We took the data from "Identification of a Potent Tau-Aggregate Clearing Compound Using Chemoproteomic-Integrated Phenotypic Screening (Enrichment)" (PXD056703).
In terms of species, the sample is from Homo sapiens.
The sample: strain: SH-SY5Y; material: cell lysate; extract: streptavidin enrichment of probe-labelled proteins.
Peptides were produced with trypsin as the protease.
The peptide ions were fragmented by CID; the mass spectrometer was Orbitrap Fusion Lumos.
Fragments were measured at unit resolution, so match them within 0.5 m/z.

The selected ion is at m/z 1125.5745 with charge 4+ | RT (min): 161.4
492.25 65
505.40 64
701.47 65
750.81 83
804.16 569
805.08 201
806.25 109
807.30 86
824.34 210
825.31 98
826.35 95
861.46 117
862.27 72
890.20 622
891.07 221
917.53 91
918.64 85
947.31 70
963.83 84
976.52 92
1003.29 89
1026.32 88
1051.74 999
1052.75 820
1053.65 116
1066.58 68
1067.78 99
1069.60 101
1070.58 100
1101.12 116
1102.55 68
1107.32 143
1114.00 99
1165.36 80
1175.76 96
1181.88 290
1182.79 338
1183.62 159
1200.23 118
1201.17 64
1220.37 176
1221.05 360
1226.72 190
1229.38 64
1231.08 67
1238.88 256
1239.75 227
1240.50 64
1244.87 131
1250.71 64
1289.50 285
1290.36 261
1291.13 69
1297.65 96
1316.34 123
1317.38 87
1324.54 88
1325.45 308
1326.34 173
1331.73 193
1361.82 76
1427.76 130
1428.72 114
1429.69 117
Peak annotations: 492.25 [b5]; 505.40 [y2]; 804.16 [y10 2+]; 824.34 [b8]; 825.31 [b8 iso1]; 861.46 [y11 2+]; 890.20 [y12 2+]; 1051.74 [y15 2+]; 1069.60 [b21 2+]; 1175.76 [y6-NH3]; 1181.88 [y17 2+]; 1182.79 [b11]; 1183.62 [b11 iso1]; 1289.50 [y19 2+]
What it could be:
* SGAYITC[Carbamidomethyl]APFNPAATESIATNIFPLLGDPTSENK[TMT6plex]TDEK[TMT6plex]: strong
Modified residues: carbamidomethylation on C7, a TMT 6/10/11-plex tag on K34 and a TMT 6/10/11-plex tag on K38
Precursor mass error: +1.5 ppm
Explained intensity: 37%
Cleavages seen: 10 of 37
Protein: Reticulon-4 (RTN4, Q9NQC3)
Neutral mass: 4498.269 Da
Order not shown by the fragments: S1-I5, T6-A8, P9-N11, P12-A19, T20-N21, I22-F23, P24-L26, P29-D36, E37-K38